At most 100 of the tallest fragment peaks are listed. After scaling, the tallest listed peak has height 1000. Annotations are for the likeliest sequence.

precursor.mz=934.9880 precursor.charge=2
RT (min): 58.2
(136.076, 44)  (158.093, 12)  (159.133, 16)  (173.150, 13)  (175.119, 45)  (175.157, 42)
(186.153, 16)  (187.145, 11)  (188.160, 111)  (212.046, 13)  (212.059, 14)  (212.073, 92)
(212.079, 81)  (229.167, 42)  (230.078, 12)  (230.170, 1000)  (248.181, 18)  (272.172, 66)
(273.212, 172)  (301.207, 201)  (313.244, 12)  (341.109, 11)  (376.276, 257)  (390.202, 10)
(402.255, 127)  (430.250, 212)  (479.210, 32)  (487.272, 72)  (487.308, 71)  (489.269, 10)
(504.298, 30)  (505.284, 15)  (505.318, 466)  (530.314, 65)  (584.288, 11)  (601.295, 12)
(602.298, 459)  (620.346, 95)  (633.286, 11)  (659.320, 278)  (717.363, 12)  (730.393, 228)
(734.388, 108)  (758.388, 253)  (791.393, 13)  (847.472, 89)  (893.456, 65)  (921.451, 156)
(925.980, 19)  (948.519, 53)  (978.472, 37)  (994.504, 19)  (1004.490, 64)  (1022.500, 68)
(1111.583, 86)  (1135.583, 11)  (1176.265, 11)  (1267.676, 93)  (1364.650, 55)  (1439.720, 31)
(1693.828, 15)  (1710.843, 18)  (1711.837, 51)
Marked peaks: y1 at 376.28, y2 at 505.32, y3 at 620.35, y4 at 734.39, y5 at 847.47, y6 at 948.52, y7 at 1111.58, y9 at 1267.68, y11 at 1439.72, b1 at 301.21, b2 at 430.25, b3 at 487.27, b4 at 602.30, b5 at 659.32, b6 at 758.39, b7 at 921.45, b8 at 1022.50, b9 at 1135.58, b11 at 1364.65, y2-H2O at 487.31, y4-NH3 at 717.36, b4-H2O at 584.29, b8-H2O at 1004.49, a1 at 273.21, a2 at 402.26, a6 at 730.39, a7 at 893.46, a8 at 994.50, parent-H2O 2+ at 925.98, internal-ND at 230.08, immonium Y at 136.08, tag ion at 230.17
Proposed peptide: (tmt)-AEGDGVYTLNDEK(tmt) [99%]
Formula: C75[13C]8H131N17[15N]2O29
Protein's organism: Mus musculus
Neutral mass: 1867.961 Da
Residues whose order the peaks leave open: none

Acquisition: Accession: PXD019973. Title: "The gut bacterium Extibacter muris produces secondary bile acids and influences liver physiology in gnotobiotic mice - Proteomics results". Taxonomy: Mus musculus. Digested with trypsin. Instrument of acquisition: Q Exactive HF.